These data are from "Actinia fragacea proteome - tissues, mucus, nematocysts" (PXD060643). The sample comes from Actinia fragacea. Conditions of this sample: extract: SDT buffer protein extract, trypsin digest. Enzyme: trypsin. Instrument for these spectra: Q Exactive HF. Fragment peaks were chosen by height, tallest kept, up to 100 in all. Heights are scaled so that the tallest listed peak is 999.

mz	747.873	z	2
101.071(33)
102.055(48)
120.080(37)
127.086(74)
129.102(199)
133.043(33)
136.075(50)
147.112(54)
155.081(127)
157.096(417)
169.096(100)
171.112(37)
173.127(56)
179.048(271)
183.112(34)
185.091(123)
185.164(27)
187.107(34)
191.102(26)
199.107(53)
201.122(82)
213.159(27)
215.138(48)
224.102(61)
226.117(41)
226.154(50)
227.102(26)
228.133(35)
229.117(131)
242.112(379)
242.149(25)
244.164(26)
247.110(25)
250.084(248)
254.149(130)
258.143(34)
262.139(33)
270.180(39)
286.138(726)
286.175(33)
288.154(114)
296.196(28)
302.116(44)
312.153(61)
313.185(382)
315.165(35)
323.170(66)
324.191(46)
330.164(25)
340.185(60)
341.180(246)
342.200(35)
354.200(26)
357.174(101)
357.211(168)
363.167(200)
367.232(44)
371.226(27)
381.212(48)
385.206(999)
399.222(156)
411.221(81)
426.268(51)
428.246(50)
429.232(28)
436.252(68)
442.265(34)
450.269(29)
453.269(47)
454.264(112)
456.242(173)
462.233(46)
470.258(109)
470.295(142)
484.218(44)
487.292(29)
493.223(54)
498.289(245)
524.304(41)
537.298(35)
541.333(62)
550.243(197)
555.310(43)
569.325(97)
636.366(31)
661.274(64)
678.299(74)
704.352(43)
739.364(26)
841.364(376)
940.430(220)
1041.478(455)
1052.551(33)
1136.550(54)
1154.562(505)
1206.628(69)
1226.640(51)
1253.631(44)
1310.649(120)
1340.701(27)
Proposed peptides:
- SPGVLTVYQGGSSDK (prob. 99%)
Molecular formula: C64H103N17O24
Calculated mass: 1493.7362 Da
Intensity explained: 44%
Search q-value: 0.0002
Source protein: ATP synthase F(1) complex subunit delta, mitochondrial (LOC116294842, A0A6P8HT25)
Location: 78-92
Precursor neutral mass: 1493.731 Da
Specificity: one end was not made by the enzyme
Order not shown by the fragments: G11-S13
Annotation:
101.071,imm. Q
129.102,y1-H2O
136.075,imm. Y
147.112,y1
157.096,a2
185.091,b2
224.102,b3-H2O
242.112,b3
254.149,PGV internal
262.139,y2
270.180,GVL internal
313.185,a4
323.170,b4-H2O
341.180,b4
367.232,PGVL internal
371.226,GVLT internal
426.268,a5
436.252,b5-H2O
454.264,b5
493.223,y5
537.298,b6-H2O
550.243,y6
555.310,b6
636.366,b7-H2O
661.274,y7-NH3
678.299,y7
704.352,y14++
739.364,precursor-NH3++
841.364,y8
940.430,y9
1041.478,y10
1136.550,y11-H2O
1154.562,y11
1253.631,y12
1310.649,y13